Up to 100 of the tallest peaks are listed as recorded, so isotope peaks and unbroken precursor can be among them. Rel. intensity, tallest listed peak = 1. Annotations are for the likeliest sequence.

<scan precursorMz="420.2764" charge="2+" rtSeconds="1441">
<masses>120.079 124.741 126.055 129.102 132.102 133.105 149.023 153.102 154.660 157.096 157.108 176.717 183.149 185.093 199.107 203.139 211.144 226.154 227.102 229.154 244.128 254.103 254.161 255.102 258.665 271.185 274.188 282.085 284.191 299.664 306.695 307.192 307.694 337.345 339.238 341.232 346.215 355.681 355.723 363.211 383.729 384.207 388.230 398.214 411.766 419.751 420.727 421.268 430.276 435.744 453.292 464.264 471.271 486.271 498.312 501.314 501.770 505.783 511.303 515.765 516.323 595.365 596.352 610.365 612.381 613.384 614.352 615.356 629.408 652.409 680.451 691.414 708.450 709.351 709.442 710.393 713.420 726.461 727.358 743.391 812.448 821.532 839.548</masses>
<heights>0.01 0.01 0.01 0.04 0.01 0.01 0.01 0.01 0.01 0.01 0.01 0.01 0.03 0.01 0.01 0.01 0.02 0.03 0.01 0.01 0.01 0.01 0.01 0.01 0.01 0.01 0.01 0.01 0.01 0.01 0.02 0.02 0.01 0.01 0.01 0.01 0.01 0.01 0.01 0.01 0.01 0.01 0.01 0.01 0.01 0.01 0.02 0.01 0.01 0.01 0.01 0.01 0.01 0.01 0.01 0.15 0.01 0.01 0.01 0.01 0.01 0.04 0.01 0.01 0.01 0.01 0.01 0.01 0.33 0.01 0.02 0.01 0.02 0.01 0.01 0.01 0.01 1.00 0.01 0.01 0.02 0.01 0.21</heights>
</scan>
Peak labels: [(132.102, "y1"), (133.105, "y1+i"), (183.149, "a2"), (203.139, "y2"), (211.144, "b2"), (226.154, "internal PK"), (306.695, "y6-NH3²⁺"), (339.238, "b3"), (346.215, "b7-NH3²⁺"), (411.766, "p-NH3²⁺"), (430.276, "y4"), (453.292, "internal PKAR"), (501.314, "y5"), (595.365, "internal PKARAA"), (612.381, "y6-NH3"), (613.384, "y6-NH3+i"), (629.408, "y6"), (680.451, "a7"), (708.450, "b7"), (726.461, "y7"), (839.548, "p")]
Hits:
1) LPKARAAL (near certain, 99%)
Molecular formula: C38H70N12O9
Monoisotopic mass: 838.5389 Da
Error: -0.7 ppm
Explained intensity: 86%
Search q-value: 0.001
From protein: 26S proteasome non-ATPase regulatory subunit 11 (PSMD11, O00231)

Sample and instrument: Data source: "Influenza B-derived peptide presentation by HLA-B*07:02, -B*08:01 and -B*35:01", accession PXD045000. Sample origin: Homo sapiens. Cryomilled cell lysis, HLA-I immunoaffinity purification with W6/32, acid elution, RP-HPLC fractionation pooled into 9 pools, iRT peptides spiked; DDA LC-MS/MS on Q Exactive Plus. Data were acquired on peptides that had not been treated with a protease.